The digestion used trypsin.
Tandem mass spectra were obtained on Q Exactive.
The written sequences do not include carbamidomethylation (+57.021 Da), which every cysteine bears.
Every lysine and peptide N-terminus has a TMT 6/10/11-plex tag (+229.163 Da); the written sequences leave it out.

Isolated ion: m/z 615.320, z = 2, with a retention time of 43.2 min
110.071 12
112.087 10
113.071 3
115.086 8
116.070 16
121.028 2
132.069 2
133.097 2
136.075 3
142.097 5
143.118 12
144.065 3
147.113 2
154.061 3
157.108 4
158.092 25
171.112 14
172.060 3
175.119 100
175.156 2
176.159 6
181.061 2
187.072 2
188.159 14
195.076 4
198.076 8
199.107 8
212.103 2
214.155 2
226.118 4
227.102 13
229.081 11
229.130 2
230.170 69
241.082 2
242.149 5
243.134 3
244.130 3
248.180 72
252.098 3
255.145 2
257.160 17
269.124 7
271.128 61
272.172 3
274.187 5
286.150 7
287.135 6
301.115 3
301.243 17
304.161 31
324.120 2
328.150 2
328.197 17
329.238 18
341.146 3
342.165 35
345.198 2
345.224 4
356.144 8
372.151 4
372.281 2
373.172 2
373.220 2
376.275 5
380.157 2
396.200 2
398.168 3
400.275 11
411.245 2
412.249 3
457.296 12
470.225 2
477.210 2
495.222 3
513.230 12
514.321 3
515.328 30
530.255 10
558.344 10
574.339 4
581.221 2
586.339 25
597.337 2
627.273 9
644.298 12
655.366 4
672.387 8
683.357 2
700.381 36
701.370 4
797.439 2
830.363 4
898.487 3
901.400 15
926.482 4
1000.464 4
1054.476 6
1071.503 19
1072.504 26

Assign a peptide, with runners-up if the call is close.
VAGENPEER
Reliability: almost certain

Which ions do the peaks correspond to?
112.087,imm. R-NH3
157.108,y1-H2O
158.092,y1-NH3
175.119,y1
230.170,whole tag
286.150,y2-H2O
287.135,y2-NH3
301.115,int(GEN)
301.243,a1
304.161,y2
329.238,b1
341.146,int(ENP)
356.144,int(PEE)
372.151,int(AGEN)
372.281,a2
398.168,int(GENP)
400.275,b2
457.296,b3
513.230,y4-NH3
530.255,y4
558.344,a4
586.339,b4
627.273,y5-NH3
644.298,y5
672.387,a5
683.357,b5-NH3
700.381,b5
797.439,b6
830.363,y7
898.487,a7
901.400,y8
926.482,b7

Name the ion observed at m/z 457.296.
Assignment for m/z 457.296: b3, i.e. the first 3 residues (VAG), charge 1+.

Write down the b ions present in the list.
b1, b2, b3, b4, b5, b6 and b7.

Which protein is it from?
NBAS subunit of NRZ tethering complex (NBAS, A2RRP1), residues 1271 to 1279.